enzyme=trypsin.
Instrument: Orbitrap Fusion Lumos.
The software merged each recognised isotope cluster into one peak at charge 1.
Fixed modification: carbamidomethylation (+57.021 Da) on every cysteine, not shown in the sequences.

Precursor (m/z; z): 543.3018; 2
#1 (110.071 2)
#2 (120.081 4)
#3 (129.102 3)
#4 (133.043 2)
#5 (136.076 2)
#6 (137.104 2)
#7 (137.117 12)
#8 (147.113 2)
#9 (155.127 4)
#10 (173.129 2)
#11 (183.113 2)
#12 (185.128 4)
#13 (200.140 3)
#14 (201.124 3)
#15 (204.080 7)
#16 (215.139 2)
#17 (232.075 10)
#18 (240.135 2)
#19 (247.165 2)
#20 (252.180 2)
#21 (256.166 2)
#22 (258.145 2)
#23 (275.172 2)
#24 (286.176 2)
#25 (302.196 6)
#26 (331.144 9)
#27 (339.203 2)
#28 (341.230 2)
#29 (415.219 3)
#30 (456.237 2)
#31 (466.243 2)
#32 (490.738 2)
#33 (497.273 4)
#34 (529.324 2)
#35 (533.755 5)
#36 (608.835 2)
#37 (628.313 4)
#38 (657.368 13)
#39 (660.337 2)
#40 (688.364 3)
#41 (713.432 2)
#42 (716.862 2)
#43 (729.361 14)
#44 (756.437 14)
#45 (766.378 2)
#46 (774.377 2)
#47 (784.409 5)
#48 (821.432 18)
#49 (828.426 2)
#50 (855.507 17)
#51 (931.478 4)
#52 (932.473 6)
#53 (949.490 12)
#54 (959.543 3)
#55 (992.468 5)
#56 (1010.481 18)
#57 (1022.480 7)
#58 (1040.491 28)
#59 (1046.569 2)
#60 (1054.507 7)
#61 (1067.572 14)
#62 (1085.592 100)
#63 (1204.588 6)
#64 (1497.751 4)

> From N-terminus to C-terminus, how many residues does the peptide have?
9 amino acid residues.

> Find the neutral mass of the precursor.
That works out to 1084.589 Da: (m/z − 1.00728) × 2.

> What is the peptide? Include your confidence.
K[Label:13C(6)15N(2)]QYEGGIFK[Label:13C(6)15N(2)]
Probability correct: 0.99

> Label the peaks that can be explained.
1085.592 is precursor; 821.432 is y7; 137.117 is y1-H2O; 949.490 is y8; 302.196 is y2; 784.409 is b7; 931.478 is b8; 155.127 is y1; 120.081 is imm(F); 136.076 is imm(Y); 247.165 is b2-H2O; 529.324 is y5; 466.243 is b8 2+

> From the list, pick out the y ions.
y1, y2, y5, y7 and y8.

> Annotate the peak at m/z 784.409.
It is b7 at m/z 784.409: the first 7 residues (KQYEGGI), charge 1+.

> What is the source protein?
Uridine 5'-monophosphate synthase (UMPS, P11172), residues 324 to 332.